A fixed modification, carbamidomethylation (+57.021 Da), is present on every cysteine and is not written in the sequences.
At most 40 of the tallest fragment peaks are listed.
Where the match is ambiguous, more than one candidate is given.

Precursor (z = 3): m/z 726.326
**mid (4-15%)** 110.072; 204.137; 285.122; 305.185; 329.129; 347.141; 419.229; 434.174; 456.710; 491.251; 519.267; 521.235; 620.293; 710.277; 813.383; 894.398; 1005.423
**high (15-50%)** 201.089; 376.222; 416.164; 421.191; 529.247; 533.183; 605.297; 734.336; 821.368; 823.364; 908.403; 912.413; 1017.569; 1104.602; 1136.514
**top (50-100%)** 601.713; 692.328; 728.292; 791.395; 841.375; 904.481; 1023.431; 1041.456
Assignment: HTESESGLAELDSSNEDAGTK (0.99)
Theoretical neutral mass: 2175.9404 Da
Intensity explained: 55%
Protein's organism: Homo sapiens
Observed mass: 2175.956 Da
Stretches of unproven order: H1-G7, G19-K21
Fragment matches:
305.185  y3
376.222  y4
491.251  y5
620.293  y6
734.336  y7
821.368  y8
908.403  y9
1023.431  y10
1136.514  y11
728.292  b7
841.375  b8
421.191  b8 2+
912.413  b9
456.710  b9 2+
1041.456  b10
521.235  b10 2+
1005.423  y10-H2O
710.277  b7-H2O
823.364  b8-H2O
894.398  b9-H2O
813.383  a8
201.089  int. AE
110.072  imm. H

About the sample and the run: The sample is from Homo sapiens. The data were collected using HCD fragmentation.